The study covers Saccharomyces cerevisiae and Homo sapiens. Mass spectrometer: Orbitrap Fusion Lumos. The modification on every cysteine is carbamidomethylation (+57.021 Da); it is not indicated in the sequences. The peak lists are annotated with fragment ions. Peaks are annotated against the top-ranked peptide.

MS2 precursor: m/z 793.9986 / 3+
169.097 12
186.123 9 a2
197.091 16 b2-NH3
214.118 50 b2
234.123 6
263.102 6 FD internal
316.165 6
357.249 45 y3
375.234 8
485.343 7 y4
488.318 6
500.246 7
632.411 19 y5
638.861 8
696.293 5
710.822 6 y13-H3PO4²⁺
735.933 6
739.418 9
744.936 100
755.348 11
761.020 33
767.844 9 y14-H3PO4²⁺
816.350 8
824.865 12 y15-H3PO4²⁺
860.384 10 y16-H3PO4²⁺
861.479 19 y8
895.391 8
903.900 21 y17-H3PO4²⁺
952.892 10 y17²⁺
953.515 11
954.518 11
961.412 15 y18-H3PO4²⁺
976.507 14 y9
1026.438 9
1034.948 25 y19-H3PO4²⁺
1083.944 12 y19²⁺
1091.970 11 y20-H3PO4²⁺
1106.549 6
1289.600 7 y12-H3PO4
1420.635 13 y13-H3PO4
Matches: {"VNFDSANNMS(ph)DEDGGDFKPLK": 0.99}
Formula: C97H147N26O40PS
Monoisotopic mass: 2378.9726 Da
Precursor error: +0.6 ppm
Observed mass: 2378.974 Da
Order taken from the database: V1-N2, F3-D4, S5-E12, G14-D16, P19-K21